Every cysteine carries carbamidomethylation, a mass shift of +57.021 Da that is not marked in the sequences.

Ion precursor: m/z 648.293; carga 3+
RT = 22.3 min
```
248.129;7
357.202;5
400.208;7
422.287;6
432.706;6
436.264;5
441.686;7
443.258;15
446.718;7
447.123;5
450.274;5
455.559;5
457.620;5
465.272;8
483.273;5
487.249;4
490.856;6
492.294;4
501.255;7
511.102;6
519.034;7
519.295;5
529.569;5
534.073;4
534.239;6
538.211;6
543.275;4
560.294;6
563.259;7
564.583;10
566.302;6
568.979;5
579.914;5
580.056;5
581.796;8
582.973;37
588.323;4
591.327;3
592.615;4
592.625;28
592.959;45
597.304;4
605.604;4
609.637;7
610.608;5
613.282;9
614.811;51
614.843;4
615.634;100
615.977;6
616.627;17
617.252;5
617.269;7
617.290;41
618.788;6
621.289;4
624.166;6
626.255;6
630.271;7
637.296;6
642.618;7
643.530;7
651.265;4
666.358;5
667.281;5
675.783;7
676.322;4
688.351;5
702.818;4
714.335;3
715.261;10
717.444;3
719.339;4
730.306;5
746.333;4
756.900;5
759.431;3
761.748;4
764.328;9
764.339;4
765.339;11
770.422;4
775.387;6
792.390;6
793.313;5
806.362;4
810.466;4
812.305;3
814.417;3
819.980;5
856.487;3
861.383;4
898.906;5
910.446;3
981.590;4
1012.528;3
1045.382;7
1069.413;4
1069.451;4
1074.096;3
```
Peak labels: 436.264 [b4-H3PO4] | 443.258 [y4] | 446.718 [y8^2] | 534.239 [b4] | 592.625 [y16^3] | 592.959 [y16^3 13C] | 614.811 [y12^2] | 615.634 [precursor-H3PO4^3] | 617.290 [b5-H3PO4] | 630.271 [b11-NH3^2] | 642.618 [precursor-NH3^3] | 666.358 [y7-H3PO4] | 667.281 [y6] | 714.335 [b6-H3PO4] | 715.261 [b5] | 746.333 [y7-H2O] | 764.339 [y7] | 812.305 [b6]
Best hit: S[Phospho]PRIT[Phospho]PPAAKPGS[Phospho]PQAK (low)
Neutral mass: 1941.857 Da

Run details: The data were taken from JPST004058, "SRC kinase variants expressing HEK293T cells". Source organism: Homo sapiens. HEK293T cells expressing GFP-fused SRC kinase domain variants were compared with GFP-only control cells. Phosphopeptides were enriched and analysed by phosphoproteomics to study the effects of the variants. Enzyme used for proteolysis: trypsin.